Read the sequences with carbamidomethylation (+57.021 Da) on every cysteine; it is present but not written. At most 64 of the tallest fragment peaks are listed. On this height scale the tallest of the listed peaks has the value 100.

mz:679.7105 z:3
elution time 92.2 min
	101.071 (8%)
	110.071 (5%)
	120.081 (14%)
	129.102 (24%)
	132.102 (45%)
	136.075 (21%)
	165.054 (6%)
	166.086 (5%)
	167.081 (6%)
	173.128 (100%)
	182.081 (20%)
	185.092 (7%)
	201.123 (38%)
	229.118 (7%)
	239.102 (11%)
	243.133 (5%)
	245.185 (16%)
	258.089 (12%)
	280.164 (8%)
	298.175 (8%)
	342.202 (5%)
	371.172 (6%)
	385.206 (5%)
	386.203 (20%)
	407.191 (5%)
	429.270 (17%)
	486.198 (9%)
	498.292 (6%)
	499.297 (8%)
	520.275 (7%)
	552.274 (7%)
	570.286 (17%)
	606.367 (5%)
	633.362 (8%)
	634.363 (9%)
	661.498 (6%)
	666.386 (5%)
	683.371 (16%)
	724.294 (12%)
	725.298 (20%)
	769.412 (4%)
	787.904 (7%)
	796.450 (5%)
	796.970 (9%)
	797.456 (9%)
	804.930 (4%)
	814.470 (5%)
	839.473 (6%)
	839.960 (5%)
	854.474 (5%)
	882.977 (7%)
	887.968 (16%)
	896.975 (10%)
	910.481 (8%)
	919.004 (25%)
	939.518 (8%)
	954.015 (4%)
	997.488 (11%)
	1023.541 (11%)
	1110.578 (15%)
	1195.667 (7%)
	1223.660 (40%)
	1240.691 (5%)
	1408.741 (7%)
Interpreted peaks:
* 132.102 = y1
* 245.185 = y2
* 429.270 = y4
* 814.470 = y8
* 796.970 = y15^2
* 919.004 = y17^2
* 201.123 = b2
* 997.488 = b9
* 1110.578 = b10
* 1223.660 = b11
* 769.412 = b14^2
* 804.930 = b15^2
* 896.975 = b17^2
* 796.450 = y8-18
* 887.968 = b17-18^2
* 173.128 = a2
* 1195.667 = a11
* 167.081 = PS-18 internal
* 185.092 = PS internal
* 229.118 = VE internal
* 243.133 = EI internal
* 280.164 = PSL-18 internal
* 298.175 = PSL internal
* 386.203 = KEGA internal
Likeliest peptide: TVEDGPREILIKEGAPSLL 0.99
Mods: none
Chemical formula: C90H153N23O30
Matched intensity: 54%
Backbone bonds with an ion: 9 of 18
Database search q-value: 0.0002
Protein match: Neurochondrin (NCDN, Q9UBB6)
Precursor neutral mass: 2036.110 Da
Residues the ladder does not order: T1-V2, E3-D4, G5-I9, K12-G14, P16-S17
Further peaks fit a co-eluting peptide: YKDILPCLDGY/2 at m/z 678.83, with y1 182.081, y2 239.102, b3 407.191, b4 520.275, b5 633.362, y6 724.294

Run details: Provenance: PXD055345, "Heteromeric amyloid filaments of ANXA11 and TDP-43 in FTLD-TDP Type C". The sample material stems from Homo sapiens. Recorded for this sample: material: prefrontal cortex, sarkosyl-insoluble filament extract; clinical group: FTLD-TDP type C; extract: sarkosyl-insoluble, chymotrypsin digest; fraction: 4. The proteins underwent chymotrypsin digestion. Run on Q Exactive Plus, fragmented with HCD.